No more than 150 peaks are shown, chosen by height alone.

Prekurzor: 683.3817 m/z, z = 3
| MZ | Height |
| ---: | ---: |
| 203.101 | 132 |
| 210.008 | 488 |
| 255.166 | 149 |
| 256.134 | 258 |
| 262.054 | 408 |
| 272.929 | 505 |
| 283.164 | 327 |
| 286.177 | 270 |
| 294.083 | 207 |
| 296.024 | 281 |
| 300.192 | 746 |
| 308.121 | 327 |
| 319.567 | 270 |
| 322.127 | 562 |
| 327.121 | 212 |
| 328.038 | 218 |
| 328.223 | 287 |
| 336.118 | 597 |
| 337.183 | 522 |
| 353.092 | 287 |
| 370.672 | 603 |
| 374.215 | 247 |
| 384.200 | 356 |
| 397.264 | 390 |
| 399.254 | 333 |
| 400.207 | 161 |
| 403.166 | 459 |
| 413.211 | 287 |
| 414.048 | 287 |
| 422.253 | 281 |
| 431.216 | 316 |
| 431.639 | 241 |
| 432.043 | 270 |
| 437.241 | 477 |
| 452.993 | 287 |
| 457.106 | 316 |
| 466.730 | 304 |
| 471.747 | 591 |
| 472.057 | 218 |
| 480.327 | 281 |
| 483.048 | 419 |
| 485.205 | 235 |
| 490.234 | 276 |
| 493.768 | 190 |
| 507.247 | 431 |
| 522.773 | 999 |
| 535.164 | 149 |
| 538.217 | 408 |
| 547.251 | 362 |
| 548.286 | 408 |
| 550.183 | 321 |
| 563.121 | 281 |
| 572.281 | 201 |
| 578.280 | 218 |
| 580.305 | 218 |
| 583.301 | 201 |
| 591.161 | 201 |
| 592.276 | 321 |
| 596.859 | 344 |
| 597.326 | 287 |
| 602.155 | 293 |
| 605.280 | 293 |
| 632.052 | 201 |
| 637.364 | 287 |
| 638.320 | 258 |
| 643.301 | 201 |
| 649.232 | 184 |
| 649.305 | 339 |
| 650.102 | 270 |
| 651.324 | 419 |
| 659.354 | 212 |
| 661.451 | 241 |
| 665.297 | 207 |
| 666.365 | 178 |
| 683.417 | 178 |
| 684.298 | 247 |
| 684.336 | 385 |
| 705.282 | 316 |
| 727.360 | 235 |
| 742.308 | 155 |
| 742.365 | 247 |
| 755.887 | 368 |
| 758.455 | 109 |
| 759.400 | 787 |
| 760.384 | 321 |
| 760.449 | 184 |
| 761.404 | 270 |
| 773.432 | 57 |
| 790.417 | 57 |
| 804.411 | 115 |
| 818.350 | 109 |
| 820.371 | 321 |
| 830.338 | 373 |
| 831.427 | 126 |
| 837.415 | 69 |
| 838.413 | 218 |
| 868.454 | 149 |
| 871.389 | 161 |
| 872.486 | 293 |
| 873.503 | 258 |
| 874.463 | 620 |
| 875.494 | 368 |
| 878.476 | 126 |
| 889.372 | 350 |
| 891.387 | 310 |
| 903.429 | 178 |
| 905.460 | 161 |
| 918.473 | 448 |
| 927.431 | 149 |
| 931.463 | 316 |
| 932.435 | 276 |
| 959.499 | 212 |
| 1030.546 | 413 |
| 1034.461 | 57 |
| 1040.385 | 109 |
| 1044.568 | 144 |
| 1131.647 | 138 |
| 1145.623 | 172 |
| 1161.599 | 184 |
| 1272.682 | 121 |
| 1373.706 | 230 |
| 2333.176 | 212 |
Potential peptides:
  SVIVYLTEIASIQDEIVR, 90%
Elemental formula: C92H154N22O30
Precursor error: +1.5 ppm
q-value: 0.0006
Species: Saccharomyces cerevisiae
Neutral mass: 2047.123 Da
Fragment assignments: y(6) (759.400) | y(7) (872.486) | y(8) (959.499) | y(9) (1030.546) | y(11) (1272.682) | y(12) (1373.706) | b(3) (300.192) | b(4) (399.254) | y(6)-NH3 (742.365) | y(8)-NH3++ (471.747)

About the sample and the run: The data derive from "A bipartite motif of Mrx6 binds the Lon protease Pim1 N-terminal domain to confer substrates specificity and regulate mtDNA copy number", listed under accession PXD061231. Sample organism: Saccharomyces cerevisiae. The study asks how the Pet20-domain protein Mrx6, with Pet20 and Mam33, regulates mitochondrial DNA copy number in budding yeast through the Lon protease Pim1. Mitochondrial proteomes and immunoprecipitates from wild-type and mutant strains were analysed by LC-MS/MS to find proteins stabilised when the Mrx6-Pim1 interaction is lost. The digest was prepared with trypsin. The measurements were made on impact II. Where isotope peaks gave a fragment's charge, it was converted to its singly charged m/z.